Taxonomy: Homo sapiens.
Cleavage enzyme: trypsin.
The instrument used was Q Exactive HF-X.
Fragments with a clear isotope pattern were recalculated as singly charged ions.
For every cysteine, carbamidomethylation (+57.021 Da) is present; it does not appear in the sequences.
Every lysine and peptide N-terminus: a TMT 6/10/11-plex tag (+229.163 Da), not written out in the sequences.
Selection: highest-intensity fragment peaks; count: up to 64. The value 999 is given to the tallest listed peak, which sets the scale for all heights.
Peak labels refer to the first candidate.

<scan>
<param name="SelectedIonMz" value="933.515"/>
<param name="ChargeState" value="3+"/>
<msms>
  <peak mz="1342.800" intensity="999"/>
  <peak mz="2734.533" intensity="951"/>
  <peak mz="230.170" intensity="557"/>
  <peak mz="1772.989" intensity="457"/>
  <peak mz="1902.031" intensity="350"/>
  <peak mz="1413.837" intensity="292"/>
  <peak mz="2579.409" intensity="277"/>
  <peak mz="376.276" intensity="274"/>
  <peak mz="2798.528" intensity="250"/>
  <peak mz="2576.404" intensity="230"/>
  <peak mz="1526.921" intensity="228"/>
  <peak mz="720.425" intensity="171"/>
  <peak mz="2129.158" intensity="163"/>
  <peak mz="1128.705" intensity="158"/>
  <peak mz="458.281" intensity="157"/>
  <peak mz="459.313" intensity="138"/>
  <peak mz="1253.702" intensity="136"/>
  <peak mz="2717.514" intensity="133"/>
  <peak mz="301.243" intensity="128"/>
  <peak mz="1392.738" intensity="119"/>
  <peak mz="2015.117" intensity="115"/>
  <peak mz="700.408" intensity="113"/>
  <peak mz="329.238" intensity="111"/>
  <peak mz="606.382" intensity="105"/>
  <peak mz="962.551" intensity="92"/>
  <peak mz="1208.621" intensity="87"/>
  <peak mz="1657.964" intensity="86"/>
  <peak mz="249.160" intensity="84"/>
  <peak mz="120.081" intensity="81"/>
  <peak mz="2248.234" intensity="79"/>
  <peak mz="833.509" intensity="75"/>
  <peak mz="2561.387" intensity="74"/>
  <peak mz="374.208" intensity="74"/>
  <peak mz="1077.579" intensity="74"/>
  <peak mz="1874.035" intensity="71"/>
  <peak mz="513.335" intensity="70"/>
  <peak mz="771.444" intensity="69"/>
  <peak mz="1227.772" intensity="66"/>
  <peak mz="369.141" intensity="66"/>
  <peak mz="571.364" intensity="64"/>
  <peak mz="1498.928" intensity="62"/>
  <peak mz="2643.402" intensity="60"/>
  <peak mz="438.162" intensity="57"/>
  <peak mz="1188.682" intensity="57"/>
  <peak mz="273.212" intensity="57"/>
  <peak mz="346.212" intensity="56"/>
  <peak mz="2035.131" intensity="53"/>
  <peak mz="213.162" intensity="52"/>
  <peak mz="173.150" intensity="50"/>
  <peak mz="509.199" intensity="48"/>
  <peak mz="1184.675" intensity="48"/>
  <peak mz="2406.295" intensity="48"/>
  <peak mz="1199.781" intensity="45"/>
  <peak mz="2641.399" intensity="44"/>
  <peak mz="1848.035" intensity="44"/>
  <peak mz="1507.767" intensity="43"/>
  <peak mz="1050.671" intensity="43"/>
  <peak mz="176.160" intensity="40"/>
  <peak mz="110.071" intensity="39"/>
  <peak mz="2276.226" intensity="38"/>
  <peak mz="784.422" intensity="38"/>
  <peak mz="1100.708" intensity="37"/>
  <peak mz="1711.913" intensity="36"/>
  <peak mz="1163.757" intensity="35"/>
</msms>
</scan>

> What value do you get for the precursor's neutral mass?
In daltons, 2797.523, from (m/z − 1.00728) × 3.

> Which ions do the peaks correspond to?
y1 +K = 376.276, y4 +NFM[+15.9949] = 784.422, b1 +V = 329.238, b2 +E = 458.281, b3 +L = 571.364, b4 +E = 700.408, b5 +A = 771.444, b6 +K = 1128.705, b7 +V = 1227.772, b8 +D = 1342.800, b9 +A = 1413.837, b10 +L = 1526.921, b11 +M = 1657.964, b12 +D = 1772.989, b13 +E = 1902.031, b14 +I = 2015.117, b15 +N = 2129.158, b16 +F = 2276.226, y2-64 = 459.313, y3-64 = 606.382, y4-64 = 720.425, y5-64 = 833.509, y6-64 = 962.551, y7-64 = 1077.579, y8-64 = 1208.621, y10-64 = 1392.738, y11-64 = 1507.767, y14-64 = 2035.131, y17-64 = 2406.295, a1 = 301.243, a6 = 1100.708, a7 = 1199.781, a10 = 1498.928, a13 = 1874.035, a16 = 2248.234, precursor = 2798.528, immonium F = 120.081, whole tag = 230.170

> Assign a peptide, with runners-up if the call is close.
VELEAKVDALMDEINFM[+15.9949]K, confident

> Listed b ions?
b1, b2, b3, b4, b5, b6, b7, b8, b9, b10, b11, b12, b13, b14, b15 and b16.

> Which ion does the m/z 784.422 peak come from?
At m/z 784.422: y4, corresponding to the last 4 residues (NFMK), charge 1+.

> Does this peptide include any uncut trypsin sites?
Yes, 1; the enzyme did not cut after K6.

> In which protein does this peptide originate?
Keratin, type II cytoskeletal 5 (KRT5, P13647), residues 287 to 304.